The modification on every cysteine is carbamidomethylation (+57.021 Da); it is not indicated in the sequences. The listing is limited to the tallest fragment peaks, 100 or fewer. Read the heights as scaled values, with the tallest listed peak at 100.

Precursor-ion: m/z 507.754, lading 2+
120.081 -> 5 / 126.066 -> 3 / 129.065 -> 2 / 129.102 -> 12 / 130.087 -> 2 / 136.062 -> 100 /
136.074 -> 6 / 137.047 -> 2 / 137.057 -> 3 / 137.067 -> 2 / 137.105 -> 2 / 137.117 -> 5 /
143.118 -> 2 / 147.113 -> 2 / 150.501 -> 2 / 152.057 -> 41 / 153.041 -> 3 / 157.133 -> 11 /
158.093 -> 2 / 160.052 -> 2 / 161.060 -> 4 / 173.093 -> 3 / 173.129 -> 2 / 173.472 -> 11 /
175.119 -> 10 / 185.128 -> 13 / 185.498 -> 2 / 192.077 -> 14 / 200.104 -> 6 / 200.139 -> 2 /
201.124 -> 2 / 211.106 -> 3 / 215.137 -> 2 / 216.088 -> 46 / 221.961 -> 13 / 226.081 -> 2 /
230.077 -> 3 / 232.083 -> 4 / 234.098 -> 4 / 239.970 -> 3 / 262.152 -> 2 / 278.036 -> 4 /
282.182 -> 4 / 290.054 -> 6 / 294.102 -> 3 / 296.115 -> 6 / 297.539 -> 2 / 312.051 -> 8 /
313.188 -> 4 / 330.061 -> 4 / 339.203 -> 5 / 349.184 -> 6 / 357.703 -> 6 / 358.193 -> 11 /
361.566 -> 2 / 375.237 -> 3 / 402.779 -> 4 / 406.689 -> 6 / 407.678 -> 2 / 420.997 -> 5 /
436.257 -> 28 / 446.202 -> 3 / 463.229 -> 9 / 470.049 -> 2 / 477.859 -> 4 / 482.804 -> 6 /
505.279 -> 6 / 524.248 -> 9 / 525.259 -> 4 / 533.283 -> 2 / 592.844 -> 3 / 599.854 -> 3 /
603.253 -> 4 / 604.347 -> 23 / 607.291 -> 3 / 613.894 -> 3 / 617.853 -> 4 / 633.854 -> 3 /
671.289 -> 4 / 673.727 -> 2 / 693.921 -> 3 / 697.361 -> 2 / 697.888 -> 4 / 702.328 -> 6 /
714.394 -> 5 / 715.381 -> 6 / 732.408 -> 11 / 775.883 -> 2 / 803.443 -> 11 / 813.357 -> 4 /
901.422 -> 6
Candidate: IAQVS[+79.9663]PGPR[+10.0083]
ID confidence: 0.99
Next best: none in contention
Theoretical neutral mass: 1013.4935 Da
Bond coverage: 7 of 8
From protein: Inner centromere protein (INCENP, Q9NQS7)
Species: Homo sapiens
Observed mass: 1013.493 Da
Order not shown by the fragments: P8-R9
Interpreted peaks: 282.182 -> y2, 339.203 -> y3, 436.257 -> y4, 603.253 -> y5, 702.328 -> y6, 901.422 -> y8, 185.128 -> b2, 313.188 -> b3, 505.279 -> y5-H3PO4, 604.347 -> y6-H3PO4, 406.689 -> y7-H2O²⁺, 803.443 -> y8-H3PO4, 732.408 -> b8-H3PO4, 813.357 -> b8-NH3, 157.133 -> a2

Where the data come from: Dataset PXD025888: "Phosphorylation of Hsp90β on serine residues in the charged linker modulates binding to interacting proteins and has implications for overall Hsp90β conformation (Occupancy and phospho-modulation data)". Organism: Homo sapiens. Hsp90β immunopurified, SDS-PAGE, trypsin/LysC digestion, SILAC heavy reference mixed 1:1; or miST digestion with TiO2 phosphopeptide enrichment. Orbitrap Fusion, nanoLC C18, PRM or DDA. Spectra were acquired on Orbitrap Fusion.